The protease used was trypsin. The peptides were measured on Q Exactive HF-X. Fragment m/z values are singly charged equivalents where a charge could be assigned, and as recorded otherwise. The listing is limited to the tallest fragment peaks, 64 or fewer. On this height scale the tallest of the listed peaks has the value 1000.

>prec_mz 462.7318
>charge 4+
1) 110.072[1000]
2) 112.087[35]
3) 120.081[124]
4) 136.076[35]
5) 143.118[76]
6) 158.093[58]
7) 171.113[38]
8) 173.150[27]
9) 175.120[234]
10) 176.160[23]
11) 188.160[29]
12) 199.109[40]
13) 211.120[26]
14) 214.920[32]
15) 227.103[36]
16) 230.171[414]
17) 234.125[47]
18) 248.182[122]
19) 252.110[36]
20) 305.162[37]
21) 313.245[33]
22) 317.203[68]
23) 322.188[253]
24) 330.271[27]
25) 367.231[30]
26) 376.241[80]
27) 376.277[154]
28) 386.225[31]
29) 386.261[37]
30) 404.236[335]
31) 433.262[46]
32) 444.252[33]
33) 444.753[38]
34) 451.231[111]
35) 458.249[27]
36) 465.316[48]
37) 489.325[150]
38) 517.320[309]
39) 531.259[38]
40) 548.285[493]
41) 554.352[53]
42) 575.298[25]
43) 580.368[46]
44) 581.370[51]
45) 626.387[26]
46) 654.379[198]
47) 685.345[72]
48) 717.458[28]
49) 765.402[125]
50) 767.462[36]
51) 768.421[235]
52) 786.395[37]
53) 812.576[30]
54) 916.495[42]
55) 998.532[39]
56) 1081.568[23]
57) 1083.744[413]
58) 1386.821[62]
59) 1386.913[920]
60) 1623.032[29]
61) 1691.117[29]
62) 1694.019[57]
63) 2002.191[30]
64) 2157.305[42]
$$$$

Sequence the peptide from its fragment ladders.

Neutral mass 1846.898 Da (precursor m/z 462.7318, 4+).

y series (read from the C-terminus; start 19.018, water plus a proton):
y1 175.120: +156.102 = R
y2 322.188: +147.068 = F
y3 451.231: +129.043 = E
y4 548.285: +97.054 = P
y5 685.345: +137.060 = H
y6 786.395: +101.050 = T
Step from the final y ion to the whole peptide (MH+): 1061.51 = an open gap

The b-ion series, read from the N-terminus, with a start of 1.007 (one proton):
b1 317.203: +316.196 = S with the terminal +229.16
b2 404.236: +87.033 = S
b3 517.320: +113.084 = L/I
b4 654.379: +137.059 = H
b5 768.421: +114.042 = N

Given the precursor mass, the b ion at 768.421 and the y ion at 786.395 break bonds that are 294.10 apart: a gap that could be F + M(+15.99), or M + Y

Result: [TMT6plex]-SSLHN(294.10 Da)THPEFR, incomplete where a mass is shown. L = Leu or Ile.

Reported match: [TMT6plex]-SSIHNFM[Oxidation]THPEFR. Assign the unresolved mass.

The gap of 294.10 is FM[Oxidation], calculated 294.104.
Total: 1846.899 Da calculated, 1846.898 Da from the precursor.

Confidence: 99%
Ion assignments: y_1+ at 175.12, y_2+ at 322.19, y_3+ at 451.23, y_4+ at 548.29, y_5+ at 685.35, y_6+ at 786.40, b_1+ at 317.20, b_2+ at 404.24, b_3+ at 517.32, b_4+ at 654.38, b_5+ at 768.42, b_6++ at 458.25, y_1-NH3+ at 158.09, y_2-NH3+ at 305.16, y_4-NH3+ at 531.26, b_2-H2O+ at 386.23, b_7-CH4SO+ at 998.53, a_2+ at 376.24, a_3+ at 489.33, a_4+ at 626.39, int PE-CO at 199.11, int PE at 227.10, int HN at 252.11, imm. H at 110.07, imm. R-NH3 at 112.09, imm. F at 120.08, whole tag at 230.17